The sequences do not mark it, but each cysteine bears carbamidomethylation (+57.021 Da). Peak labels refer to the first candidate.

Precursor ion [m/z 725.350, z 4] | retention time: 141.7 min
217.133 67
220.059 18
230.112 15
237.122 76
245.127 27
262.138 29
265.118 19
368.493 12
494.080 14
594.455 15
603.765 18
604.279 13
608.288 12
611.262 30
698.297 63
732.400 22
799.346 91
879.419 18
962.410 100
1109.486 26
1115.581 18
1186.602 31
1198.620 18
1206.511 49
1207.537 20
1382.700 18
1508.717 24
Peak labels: PF-28 internal at 217.133 | TY-28 internal at 237.122 | PF internal at 245.127 | y2 at 262.138 | TY internal at 265.118 | y10(2+) at 603.765 | y5 at 611.262 | y6 at 698.297 | y7 at 799.346 | y8 at 962.410 | y9 at 1109.486 | b10 at 1186.602 | y10 at 1206.511
Sequence: AIYDIERPDLITYEPFYTSGYEDK
ID confidence: 90%
Other candidates: nothing close
Chemical formula: C134H192N28O44
Bond coverage: 8 of 23
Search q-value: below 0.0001
Organism: Mus musculus
Neutral mass: 2897.371 Da
Order taken from the database: A1-L10, I11-E14, G20-E22, D23-K24

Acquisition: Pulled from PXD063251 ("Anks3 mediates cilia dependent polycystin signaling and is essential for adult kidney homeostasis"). Sample from Mus musculus. The proteins had been digested by trypsin. The instrument in this experiment was Q Exactive Plus.